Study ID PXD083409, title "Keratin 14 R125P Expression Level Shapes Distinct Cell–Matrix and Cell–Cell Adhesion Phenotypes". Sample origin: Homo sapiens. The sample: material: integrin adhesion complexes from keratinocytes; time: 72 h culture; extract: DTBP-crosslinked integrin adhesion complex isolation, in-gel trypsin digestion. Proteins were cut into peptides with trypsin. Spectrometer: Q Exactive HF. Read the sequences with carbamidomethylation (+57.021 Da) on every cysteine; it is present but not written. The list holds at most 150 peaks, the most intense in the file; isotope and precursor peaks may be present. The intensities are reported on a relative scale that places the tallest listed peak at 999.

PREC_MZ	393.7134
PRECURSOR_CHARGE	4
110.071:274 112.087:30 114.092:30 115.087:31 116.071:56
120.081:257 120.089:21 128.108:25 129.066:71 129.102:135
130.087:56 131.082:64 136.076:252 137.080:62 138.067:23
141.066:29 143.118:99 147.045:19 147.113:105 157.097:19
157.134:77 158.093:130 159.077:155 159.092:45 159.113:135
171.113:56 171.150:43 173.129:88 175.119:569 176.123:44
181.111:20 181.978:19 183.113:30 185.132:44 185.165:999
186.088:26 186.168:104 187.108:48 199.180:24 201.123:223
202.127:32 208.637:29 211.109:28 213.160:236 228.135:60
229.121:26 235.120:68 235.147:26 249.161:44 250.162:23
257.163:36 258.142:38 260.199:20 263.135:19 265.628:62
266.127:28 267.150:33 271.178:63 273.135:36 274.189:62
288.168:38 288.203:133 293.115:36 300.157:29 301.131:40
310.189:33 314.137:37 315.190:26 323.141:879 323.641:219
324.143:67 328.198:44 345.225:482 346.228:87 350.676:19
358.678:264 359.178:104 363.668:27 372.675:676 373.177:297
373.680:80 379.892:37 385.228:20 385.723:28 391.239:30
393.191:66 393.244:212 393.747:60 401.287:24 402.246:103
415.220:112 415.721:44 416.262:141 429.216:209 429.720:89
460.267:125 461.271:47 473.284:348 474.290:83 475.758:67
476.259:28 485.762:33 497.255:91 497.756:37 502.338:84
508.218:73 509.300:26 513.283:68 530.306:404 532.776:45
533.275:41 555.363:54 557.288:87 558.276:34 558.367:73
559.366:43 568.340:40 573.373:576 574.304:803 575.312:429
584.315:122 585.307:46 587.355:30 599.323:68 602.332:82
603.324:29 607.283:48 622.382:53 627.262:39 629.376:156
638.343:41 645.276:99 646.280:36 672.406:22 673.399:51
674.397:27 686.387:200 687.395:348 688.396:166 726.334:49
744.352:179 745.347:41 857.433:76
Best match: HPSAHDVILEGAGLR
Confidence: very high
Modified residues: none
Elemental formula: C68H110N22O21
Species: Homo sapiens
Observed mass: 1570.824 Da
What each peak is:
- 110.071: immonium H
- 112.087: immonium R-NH3
- 158.093: y1-NH3
- 175.119: y1
- 176.123: y1 isotope
- 186.088: internal GAG
- 208.637: y4(2+)
- 235.120: b2
- 265.628: b5(2+)
- 266.127: b5(2+) isotope
- 271.178: y2-NH3
- 288.203: y2
- 300.157: internal LEG
- 314.137: b6-H2O(2+)
- 323.141: b6(2+)
- 323.641: b6(2+) isotope
- 324.143: b6(2+) 2nd isotope
- 328.198: y3-NH3
- 345.225: y3
- 346.228: y3 isotope
- 363.668: b7-H2O(2+)
- 372.675: b7(2+)
- 373.177: b7(2+) isotope
- 373.680: b7(2+) 2nd isotope
- 393.191: internal PSAH
- 416.262: y4
- 429.216: b8(2+)
- 429.720: b8(2+) isotope
- 473.284: y5
- 474.290: y5 isotope
- 485.762: b9(2+)
- 508.218: internal PSAHD
- 513.283: y10-NH3(2+)
- 584.315: y6-H2O
- 585.307: y6-NH3
- 602.332: y6
- 607.283: internal PSAHDV
- 627.262: b6-H2O
- 645.276: b6
- 646.280: b6 isotope
- 726.334: b7-H2O
- 744.352: b7
- 857.433: b8